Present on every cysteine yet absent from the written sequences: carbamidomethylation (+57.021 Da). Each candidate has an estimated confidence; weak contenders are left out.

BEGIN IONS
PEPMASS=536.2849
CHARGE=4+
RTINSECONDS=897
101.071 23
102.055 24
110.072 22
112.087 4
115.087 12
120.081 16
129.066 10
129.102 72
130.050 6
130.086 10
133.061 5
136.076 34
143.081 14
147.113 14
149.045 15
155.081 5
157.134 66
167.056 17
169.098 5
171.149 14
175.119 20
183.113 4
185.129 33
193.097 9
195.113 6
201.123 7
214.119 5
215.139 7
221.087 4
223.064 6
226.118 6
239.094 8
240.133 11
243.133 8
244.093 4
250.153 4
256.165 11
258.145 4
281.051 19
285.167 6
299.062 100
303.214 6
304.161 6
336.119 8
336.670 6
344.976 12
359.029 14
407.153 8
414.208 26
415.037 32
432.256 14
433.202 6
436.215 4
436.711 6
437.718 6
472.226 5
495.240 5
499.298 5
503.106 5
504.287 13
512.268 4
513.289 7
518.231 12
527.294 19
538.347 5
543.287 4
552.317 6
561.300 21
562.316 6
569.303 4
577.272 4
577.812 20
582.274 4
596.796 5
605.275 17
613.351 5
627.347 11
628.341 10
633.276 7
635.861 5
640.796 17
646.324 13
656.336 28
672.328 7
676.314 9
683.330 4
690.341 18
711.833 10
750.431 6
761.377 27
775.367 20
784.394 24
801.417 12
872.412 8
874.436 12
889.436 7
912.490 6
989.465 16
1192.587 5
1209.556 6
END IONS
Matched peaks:
101.07 immonium Q
102.06 immonium E
112.09 immonium R-NH3
129.10 y1-H2O
130.09 y1-NH3
147.11 y1
285.17 b2
303.21 y2
336.67 y5-H2O^2+
414.21 b3
432.26 y3
436.22 y7-H2O^2+
436.71 y7-NH3^2+
499.30 a4
504.29 b8-H2O^2+
513.29 b8^2+
527.29 b4
543.29 y4-H2O
561.30 y4
569.30 b9-NH3^2+
577.81 b9^2+
627.35 b10^2+
628.34 a5
656.34 b5
672.33 y5-H2O
690.34 y5
761.38 y6
784.39 b6
872.41 y7-NH3
889.44 y7
912.49 b7
First choice: RQEIEQKLEVQAEEERK
Match confidence: confident, 99%
Modifications: none; Calculated mass: 2141.1077 Da; Error: +1.3 ppm; Explained intensity: 35%; Protein match: Pinin (PNN, Q9H307); Organism: Homo sapiens; Precursor neutral mass: 2141.110 Da; Residues whose order the peaks leave open: R1-Q2

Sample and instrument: organism=Homo sapiens. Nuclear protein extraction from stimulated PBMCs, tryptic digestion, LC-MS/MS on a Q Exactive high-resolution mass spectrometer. Sample details: material: peripheral blood mononuclear cells; treatment: inflammatory stimulation; extract: nuclear proteins; method: Q Exactive LC-MS/MS. Digestion of the proteins employed trypsin. The data were collected using HCD fragmentation.